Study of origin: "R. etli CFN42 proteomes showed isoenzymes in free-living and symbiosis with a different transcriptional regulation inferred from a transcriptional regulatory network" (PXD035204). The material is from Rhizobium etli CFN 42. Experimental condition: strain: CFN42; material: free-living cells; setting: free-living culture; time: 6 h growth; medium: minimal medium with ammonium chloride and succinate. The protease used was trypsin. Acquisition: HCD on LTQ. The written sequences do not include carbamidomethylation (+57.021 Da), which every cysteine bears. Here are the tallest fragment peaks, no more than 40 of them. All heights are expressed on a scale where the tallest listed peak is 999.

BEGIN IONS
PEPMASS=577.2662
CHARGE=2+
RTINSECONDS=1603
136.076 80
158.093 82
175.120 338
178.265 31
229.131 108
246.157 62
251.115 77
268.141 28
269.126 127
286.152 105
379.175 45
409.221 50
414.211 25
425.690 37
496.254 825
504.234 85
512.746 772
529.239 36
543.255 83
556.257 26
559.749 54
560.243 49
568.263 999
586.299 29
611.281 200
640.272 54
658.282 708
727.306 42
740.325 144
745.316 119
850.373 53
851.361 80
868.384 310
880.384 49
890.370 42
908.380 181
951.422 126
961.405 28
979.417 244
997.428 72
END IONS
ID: ERQEDSYAR 0.99
Modified residues: none
Elemental formula: C46H72N16O19
Precursor error: +1.6 ppm
Share of listed intensity explained: 94%
Bond coverage: 8 of 8
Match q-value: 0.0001
Protein's organism: Rhizobium etli
Residues the ladder does not order: none
Fragment ions: [(136.076, "immonium Y"), (158.093, "y1-NH3"), (175.120, "y1"), (229.131, "y2-NH3"), (246.157, "y2"), (268.141, "b2-H2O"), (269.126, "b2-NH3"), (286.152, "b2"), (409.221, "y3"), (414.211, "b3"), (425.690, "y7-H2O^2+"), (496.254, "y4"), (504.234, "y8-NH3^2+"), (512.746, "y8^2+"), (529.239, "int. RQED"), (543.255, "b4"), (568.263, "p-H2O^2+"), (611.281, "y5"), (640.272, "b5-H2O"), (658.282, "b5"), (727.306, "b6-H2O"), (740.325, "y6"), (745.316, "b6"), (850.373, "y7-H2O"), (851.361, "y7-NH3"), (868.384, "y7"), (880.384, "a7"), (890.370, "b7-H2O"), (908.380, "b7"), (951.422, "a8"), (961.405, "b8-H2O"), (979.417, "b8")]